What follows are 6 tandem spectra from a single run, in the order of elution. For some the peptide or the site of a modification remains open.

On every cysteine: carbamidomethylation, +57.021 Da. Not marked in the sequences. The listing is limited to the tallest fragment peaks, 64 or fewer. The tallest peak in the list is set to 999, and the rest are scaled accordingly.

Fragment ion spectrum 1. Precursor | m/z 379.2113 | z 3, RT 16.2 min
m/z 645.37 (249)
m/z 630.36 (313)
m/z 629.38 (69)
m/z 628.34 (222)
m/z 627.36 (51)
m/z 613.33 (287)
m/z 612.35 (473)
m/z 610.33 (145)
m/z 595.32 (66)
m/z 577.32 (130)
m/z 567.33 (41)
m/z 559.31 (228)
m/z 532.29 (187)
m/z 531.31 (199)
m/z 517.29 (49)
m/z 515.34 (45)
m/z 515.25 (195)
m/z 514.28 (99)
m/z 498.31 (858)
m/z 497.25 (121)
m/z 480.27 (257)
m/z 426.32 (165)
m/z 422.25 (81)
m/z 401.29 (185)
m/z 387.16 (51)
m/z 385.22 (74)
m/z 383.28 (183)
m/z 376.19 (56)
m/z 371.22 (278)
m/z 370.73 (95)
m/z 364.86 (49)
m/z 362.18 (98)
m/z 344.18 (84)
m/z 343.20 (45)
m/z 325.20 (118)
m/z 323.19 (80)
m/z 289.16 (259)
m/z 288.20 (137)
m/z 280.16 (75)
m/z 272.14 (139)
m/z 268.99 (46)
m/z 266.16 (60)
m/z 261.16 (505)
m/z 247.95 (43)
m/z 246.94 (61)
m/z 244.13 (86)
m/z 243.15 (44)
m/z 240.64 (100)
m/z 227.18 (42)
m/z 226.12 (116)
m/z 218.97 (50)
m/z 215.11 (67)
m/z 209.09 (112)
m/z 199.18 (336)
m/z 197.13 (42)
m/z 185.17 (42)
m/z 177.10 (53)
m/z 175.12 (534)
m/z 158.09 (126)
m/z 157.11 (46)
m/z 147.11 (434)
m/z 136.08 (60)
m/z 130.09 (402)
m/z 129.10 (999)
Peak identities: y1-18 157.11, y1-17 158.09, y1 175.12, y4(2+) 240.64, b5(2+) 280.16, y5(2+) 289.16, b3 325.20, b4 422.25, y4 480.27, b5 559.31, y5 577.32
First choice: RPAPHPPAHR [tentative, 55%]; alternatively other [tentative, 45%]

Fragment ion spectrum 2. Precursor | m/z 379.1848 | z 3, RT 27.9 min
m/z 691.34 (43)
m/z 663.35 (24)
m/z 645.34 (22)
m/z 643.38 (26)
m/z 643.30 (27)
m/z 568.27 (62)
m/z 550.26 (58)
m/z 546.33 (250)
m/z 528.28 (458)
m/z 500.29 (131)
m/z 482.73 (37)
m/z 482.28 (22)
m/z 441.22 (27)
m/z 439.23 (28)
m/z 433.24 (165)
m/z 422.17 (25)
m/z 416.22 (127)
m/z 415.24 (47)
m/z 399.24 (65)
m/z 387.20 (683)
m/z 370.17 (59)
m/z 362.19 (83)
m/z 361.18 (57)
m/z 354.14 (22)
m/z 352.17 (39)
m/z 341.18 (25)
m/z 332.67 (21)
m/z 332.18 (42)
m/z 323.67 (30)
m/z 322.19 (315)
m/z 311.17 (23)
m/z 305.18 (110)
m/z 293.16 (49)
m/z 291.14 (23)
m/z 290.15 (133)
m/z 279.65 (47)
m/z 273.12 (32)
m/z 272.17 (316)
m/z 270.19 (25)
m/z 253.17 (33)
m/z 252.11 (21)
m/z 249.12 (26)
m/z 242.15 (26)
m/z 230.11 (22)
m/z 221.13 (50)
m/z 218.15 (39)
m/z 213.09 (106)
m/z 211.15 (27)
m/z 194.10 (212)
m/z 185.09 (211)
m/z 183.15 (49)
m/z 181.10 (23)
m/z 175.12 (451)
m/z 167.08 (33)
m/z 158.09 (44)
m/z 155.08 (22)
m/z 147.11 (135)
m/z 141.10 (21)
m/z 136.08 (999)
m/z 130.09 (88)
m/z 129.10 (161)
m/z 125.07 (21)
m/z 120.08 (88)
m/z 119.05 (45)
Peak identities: y1-17 158.09, y1 175.12, b2-17 213.09, b2 230.11, y2-17 273.12, y2 290.15, b3-18 311.17, b4-18 439.23, y4 550.26, b5-18 568.27
First choice: QTVQEM[Oxidation]IDR [leaning, 65%]; alternatively other [doubtful, 35%]

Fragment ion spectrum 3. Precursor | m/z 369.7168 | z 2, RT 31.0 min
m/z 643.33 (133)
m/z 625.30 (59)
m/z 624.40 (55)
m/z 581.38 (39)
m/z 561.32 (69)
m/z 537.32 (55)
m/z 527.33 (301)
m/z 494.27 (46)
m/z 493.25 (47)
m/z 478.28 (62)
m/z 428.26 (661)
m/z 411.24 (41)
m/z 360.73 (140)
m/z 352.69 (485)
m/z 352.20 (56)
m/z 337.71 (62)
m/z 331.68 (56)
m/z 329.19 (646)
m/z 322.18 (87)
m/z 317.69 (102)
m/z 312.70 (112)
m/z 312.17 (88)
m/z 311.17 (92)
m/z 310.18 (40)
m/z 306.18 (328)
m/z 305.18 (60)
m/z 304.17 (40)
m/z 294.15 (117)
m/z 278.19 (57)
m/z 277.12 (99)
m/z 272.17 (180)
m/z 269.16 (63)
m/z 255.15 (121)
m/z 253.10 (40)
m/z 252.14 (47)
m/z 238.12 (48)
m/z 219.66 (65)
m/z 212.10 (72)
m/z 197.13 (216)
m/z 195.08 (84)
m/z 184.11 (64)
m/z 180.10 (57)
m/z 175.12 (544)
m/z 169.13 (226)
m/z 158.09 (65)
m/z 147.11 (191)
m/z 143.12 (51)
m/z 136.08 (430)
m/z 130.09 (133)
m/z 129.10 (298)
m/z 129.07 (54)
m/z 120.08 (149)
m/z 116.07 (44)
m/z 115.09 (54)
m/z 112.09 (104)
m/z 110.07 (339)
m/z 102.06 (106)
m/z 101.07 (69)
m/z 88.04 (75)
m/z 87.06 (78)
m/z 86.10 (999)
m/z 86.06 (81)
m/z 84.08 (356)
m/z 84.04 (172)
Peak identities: a1 87.06, R-17 immonium 112.09, y1-17 158.09, y1 175.12, a2 184.11, b2-17 195.08, b2 212.10, y2-17 255.15, y2 272.17, b3-17 294.15, b3 311.17, y3-17 312.17, y6(2+) 312.70, y3 329.19, y4-17 411.24, y4 428.26, y5 527.33
First choice: NPVVGPR [fairly confident, 95%]
Precursor error: +0.8 ppm
Order not shown by the fragments: none

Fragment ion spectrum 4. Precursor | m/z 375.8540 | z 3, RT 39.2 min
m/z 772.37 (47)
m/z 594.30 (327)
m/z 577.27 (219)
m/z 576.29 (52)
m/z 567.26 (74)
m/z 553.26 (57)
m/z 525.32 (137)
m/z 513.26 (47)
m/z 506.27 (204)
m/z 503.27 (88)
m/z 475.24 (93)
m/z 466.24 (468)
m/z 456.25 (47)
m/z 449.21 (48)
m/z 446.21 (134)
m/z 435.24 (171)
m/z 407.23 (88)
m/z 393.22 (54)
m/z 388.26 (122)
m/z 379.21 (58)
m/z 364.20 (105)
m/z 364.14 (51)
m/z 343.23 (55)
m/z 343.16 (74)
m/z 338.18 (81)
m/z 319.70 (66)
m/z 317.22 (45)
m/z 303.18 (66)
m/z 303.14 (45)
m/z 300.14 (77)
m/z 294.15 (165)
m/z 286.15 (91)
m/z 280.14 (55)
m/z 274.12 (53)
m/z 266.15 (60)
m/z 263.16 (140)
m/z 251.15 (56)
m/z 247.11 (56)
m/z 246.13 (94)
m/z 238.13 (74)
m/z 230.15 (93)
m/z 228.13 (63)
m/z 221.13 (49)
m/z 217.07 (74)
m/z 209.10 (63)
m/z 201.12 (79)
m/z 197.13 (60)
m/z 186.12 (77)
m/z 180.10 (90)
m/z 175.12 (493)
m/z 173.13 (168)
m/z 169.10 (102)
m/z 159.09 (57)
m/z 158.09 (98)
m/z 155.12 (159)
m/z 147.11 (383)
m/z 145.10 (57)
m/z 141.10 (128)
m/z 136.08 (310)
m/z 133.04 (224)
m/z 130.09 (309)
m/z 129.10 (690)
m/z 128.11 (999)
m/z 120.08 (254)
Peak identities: nothing assigned
First choice: not identified

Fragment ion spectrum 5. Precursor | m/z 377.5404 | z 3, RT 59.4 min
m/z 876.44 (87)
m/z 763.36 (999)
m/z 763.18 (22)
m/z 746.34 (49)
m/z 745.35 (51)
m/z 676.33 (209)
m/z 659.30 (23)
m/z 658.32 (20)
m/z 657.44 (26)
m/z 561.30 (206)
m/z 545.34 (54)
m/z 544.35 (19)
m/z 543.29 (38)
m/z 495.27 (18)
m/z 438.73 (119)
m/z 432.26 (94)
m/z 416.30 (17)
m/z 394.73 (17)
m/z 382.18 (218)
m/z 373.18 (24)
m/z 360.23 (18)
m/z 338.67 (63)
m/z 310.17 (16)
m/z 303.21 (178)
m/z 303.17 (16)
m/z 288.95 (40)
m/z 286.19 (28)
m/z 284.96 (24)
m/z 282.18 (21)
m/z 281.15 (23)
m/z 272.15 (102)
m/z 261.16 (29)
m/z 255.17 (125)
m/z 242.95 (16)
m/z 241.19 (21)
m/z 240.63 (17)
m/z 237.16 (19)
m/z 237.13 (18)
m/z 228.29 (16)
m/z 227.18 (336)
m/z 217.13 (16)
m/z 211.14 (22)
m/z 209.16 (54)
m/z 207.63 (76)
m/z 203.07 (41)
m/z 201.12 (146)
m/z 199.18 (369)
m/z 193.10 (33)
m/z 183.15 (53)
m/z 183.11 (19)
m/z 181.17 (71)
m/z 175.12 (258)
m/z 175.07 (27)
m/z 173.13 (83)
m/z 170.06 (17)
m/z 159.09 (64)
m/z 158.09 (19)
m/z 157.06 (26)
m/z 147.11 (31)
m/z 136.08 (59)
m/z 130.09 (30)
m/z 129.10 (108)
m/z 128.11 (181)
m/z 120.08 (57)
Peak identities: nothing assigned
First choice: unassigned

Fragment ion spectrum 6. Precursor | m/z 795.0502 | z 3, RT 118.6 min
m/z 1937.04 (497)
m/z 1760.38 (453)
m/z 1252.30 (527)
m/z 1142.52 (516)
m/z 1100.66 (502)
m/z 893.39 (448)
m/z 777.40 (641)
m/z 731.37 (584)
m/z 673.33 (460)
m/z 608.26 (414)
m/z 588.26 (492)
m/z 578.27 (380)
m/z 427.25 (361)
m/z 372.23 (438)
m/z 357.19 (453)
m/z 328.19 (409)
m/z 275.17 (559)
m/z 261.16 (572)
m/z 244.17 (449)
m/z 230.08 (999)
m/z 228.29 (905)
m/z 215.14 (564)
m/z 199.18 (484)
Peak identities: nothing assigned
First choice: none found

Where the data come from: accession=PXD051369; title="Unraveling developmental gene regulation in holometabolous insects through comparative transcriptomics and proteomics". Organism of origin: Bombyx mori. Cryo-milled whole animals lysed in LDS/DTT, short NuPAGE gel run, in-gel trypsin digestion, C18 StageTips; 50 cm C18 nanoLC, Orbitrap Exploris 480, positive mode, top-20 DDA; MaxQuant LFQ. Conditions of this sample: material: whole animal; time: pupa, day 3 post-pupation; stage: pupa. Protease for the digest: trypsin. Fragmentation was carried out by HCD, with Orbitrap Exploris 480 as the instrument.